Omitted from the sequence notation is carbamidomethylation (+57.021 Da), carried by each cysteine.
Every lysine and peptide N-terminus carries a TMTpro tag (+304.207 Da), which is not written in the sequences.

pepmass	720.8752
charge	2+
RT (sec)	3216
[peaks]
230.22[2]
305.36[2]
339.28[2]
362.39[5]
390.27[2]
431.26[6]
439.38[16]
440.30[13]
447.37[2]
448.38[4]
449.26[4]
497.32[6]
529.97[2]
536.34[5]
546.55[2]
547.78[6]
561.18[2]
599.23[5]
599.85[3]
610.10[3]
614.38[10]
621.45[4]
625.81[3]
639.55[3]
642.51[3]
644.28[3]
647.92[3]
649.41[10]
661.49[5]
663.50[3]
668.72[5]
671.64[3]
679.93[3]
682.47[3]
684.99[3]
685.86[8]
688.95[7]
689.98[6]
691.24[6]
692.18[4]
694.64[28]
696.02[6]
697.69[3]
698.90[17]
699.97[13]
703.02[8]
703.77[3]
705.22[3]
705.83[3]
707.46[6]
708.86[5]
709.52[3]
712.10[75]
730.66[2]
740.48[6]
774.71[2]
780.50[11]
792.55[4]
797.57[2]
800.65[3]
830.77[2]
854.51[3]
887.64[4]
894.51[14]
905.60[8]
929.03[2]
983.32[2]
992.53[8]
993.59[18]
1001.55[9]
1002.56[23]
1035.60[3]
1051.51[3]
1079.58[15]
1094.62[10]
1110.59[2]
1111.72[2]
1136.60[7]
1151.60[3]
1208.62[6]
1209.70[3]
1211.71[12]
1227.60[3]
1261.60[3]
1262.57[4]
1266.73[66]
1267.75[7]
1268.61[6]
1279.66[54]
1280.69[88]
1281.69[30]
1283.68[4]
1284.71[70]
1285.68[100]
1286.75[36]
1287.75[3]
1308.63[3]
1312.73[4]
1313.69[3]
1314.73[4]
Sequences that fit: {"GSSLMNVTGDR": "low", "GSSIMNVTGDR": "low"}
I/L variants: identical fragment masses.
Annotation, taking the likeliest candidate: 448.38 y4 | 905.60 y8 | 992.53 y9 | 1079.58 y10 | 362.39 b1 | 536.34 b3 | 649.41 b4 | 780.50 b5 | 894.51 b6 | 993.59 b7 | 1094.62 b8 | 1151.60 b9 | 1266.73 b10 | 621.45 a4 | 712.10 precursor-H2O^2+ | 1267.75 b10 13C

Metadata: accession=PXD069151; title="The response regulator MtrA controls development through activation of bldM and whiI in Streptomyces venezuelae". The biological material was derived from Streptomyces venezuelae. Experimental condition: strain: NRRL B-65442; material: mycelium from agar colonies; time: 5 days; mixed channels: wild type and mtrA deletion, each on MYM agar and R2YE agar; genome: NZ_CP018074.1. Proteins were cut into peptides with trypsin. Data were collected with CID fragmentation on Orbitrap Eclipse. Low-resolution MS/MS; allow 0.5 m/z on fragment masses.